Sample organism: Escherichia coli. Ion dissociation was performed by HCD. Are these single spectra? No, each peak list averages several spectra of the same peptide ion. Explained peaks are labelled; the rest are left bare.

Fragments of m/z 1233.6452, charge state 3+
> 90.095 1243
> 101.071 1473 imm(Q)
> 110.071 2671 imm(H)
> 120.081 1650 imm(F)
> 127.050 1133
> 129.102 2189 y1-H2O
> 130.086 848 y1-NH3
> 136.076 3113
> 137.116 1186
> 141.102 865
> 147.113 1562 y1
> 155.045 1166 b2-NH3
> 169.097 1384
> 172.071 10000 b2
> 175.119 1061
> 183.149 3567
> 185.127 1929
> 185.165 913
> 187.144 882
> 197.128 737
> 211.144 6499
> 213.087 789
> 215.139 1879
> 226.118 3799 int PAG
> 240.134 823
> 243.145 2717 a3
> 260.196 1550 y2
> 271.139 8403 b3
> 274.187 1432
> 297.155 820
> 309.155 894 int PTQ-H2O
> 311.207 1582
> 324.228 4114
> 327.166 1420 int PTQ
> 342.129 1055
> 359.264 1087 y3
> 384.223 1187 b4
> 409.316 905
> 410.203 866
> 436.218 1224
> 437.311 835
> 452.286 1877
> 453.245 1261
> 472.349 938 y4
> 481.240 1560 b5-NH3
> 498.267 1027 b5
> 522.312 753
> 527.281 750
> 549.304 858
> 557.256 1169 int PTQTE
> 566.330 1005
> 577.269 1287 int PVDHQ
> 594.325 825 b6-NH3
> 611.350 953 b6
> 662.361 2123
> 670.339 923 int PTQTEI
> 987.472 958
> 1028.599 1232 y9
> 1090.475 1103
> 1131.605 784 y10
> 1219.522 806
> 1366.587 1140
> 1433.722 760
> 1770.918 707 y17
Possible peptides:
- GNVINLSLGFSHPVDHQLPAGITAECPTQTEIVLK: 90%
Modifications: none
Formula: C164H264N44O51S
Monoisotopic mass: 3697.9138 Da
Explained intensity: 50%
Protein match: Large ribosomal subunit protein uL6 (rplF, P0AG55)
Species: Escherichia coli